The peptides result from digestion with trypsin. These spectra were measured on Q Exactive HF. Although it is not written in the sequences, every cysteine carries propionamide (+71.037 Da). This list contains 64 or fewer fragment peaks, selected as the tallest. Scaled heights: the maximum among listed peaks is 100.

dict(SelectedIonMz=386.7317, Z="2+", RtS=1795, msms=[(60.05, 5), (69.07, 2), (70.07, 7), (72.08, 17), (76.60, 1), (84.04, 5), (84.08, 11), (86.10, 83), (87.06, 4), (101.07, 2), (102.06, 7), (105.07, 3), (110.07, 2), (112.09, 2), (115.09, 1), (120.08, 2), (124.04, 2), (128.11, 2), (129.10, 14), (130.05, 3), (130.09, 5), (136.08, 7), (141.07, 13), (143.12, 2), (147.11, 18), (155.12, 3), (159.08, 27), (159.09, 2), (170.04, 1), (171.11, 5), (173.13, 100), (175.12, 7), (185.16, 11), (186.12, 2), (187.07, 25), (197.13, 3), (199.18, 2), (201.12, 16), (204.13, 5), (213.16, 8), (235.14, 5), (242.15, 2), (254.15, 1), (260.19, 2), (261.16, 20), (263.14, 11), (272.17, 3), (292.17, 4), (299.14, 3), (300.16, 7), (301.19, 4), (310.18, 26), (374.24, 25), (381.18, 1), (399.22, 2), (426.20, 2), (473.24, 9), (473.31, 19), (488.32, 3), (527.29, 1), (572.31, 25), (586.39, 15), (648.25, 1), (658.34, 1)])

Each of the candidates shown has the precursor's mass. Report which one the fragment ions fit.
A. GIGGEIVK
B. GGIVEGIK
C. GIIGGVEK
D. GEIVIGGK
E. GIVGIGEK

GEIVIGGK, choice D.

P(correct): 0.99
Peak identities: 147.11 y1; 204.13 y2; 261.16 y3; 374.24 y4; 473.31 y5; 586.39 y6; 187.07 b2; 300.16 b3; 399.22 b4; 129.10 y1-18; 130.09 y1-17; 186.12 y2-18; 159.08 a2; 143.12 internal IG-28; 171.11 internal IG; 185.16 internal IV-28; 213.16 internal IV; 72.08 Imm-V; 84.04 Imm-E-18; 84.08 Imm-K-17; 86.10 Imm-L/I; 102.06 Imm-E